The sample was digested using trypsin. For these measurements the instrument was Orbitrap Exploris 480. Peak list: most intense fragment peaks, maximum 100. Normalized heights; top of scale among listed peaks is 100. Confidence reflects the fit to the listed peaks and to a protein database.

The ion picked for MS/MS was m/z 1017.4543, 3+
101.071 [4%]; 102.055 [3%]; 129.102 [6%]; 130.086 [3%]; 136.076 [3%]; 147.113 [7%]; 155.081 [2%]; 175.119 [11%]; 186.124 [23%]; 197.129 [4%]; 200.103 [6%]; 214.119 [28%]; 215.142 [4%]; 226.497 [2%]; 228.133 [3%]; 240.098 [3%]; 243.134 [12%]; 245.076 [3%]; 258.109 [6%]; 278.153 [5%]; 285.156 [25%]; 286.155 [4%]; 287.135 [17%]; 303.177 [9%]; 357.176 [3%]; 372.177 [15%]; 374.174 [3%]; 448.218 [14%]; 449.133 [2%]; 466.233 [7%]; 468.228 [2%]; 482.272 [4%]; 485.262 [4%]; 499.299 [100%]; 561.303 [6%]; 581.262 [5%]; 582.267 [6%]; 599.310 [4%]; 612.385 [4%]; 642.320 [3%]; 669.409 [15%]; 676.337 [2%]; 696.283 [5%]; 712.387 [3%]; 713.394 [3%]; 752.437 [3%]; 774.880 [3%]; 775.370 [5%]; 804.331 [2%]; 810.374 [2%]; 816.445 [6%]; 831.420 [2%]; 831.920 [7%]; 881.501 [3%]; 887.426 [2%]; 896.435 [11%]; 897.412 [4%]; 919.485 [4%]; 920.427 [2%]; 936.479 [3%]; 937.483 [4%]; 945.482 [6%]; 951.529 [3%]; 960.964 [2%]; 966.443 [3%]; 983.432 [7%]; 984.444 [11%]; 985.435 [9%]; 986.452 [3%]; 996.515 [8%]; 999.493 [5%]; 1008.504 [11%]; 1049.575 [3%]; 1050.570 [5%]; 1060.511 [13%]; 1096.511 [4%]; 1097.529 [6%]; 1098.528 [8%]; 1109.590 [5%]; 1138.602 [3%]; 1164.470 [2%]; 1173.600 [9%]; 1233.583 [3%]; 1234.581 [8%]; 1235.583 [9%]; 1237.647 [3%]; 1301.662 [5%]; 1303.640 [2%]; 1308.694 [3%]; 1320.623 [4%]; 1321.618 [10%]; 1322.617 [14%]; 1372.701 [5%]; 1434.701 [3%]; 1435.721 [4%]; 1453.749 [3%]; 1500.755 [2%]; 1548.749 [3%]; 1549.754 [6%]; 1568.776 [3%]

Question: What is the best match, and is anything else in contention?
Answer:
* NVAYIDDEDEEQEGAAQLDEM[+15.9949]GLPVQR: 99%

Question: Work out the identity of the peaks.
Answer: {"101.071": "Q immonium", "102.055": "E immonium", "136.076": "Y immonium", "175.119": "y1", "186.124": "a2", "197.129": "int PV", "200.103": "int AQ", "214.119": "b2", "228.133": "int VQ", "240.098": "int EQ-H2O", "245.076": "int DE", "258.109": "int EQ", "285.156": "b3", "286.155": "y2-NH3", "303.177": "y2", "357.176": "int QLD", "448.218": "b4", "449.133": "int DEM[+15.9949]G", "482.272": "y4-NH3", "499.299": "y4", "561.303": "b5", "612.385": "y5", "642.320": "y11-H2O^2", "669.409": "y6", "676.337": "b6", "752.437": "y7-CH4SO", "816.445": "y7", "945.482": "y8", "996.515": "y9-CH4SO", "1060.511": "y9", "1109.590": "y10-CH4SO", "1164.470": "b10", "1173.600": "y10", "1237.647": "y11-CH4SO", "1301.662": "y11", "1308.694": "y12-CH4SO", "1372.701": "y12", "1500.755": "y14"}
Probable second peptide in the scan: LEEINLSHLSSLNDSTMK [z=2] - y1 147.113, b2 243.134, y2 278.153, b3 372.177, y4 466.233, b4 485.262, y5 581.262, b6 712.387, b8 936.479